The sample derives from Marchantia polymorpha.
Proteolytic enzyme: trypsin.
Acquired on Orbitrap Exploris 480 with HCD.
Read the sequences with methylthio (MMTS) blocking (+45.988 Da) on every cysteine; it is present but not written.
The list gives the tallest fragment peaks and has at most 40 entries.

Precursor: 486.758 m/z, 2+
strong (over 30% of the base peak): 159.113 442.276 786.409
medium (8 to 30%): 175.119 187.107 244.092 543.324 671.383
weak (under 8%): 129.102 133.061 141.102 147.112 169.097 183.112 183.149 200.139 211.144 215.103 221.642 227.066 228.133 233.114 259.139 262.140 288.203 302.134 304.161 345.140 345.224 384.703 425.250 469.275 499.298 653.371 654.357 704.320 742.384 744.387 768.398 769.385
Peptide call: SVDQTPGLR
Certainty: very strong
Modifications: none
Formula: C40H69N13O15
Calculated monoisotopic mass: 971.5036 Da
Matched intensity: 86%
From protein: Uncharacterized protein (AXG93_2899s1030, A0A176VDL0)
Protein positions: 96-104
Measured neutral mass: 971.501 Da
Order not fixed by the main ion series: S1-V2
Fragment matches: a2 159.113; b2-H2O 169.097; y1 175.119; b2 187.107; internal VD 215.103; y4^2 221.642; internal DQ 244.092; y2 288.203; b3 302.134; internal DQT 345.140; y3 345.224; y7-H2O^2 384.703; y4-NH3 425.250; y4 442.276; y5 543.324; y6-H2O 653.371; y6-NH3 654.357; y6 671.383; y7-H2O 768.398; y7-NH3 769.385; y7 786.409